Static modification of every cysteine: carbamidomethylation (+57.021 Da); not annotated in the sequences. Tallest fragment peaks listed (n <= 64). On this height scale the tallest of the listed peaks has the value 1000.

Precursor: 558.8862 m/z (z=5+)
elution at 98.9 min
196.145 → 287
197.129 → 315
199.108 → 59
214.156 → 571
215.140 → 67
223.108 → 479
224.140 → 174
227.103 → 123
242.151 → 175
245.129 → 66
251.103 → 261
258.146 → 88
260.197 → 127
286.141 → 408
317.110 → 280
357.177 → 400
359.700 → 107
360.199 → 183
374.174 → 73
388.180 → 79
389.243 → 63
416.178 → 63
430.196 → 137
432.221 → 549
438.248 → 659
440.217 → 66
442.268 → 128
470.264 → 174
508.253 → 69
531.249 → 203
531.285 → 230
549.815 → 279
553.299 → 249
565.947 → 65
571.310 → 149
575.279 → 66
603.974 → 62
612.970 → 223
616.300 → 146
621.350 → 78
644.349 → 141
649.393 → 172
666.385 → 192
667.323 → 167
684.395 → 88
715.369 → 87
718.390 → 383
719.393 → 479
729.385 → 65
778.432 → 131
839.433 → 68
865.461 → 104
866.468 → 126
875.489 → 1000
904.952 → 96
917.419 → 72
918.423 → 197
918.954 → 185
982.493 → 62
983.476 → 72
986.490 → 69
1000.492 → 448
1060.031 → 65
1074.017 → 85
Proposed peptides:
* CARPPSPSFHADRPFLYFLVGAER 90%
Formula: C128H188N36O33S
Calculated monoisotopic mass: 2789.3860 Da
Intensity explained: 16%
Cleavages seen: 7 of 23
From protein: Serpin domain-containing protein (692573, A0A8R2C708)
Location: 361-384
Protein's organism: Bombyx mori
Neutral mass: 2789.395 Da
Annotation:
- y4, 432.221
- y5, 531.285
- b3, 388.180
- b15+++, 575.279
- b16++, 918.954
- b16+++, 612.970
- b17++, 1000.492
- b17+++, 667.323
- b18++, 1074.017
Further peaks fit a co-eluting peptide: QLPEFLELK/2 at m/z 558.82, with b2 242.151, y2 260.197, y3 389.243, y5 649.393, y6 778.432, y7 875.489

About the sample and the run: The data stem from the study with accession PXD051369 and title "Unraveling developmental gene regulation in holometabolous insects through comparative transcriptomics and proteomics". Taxonomy: Bombyx mori. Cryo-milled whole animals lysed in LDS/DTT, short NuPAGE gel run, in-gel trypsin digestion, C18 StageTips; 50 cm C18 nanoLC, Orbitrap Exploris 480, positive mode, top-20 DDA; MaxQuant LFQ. Cleavage enzyme: trypsin. Setup: Orbitrap Exploris 480, HCD.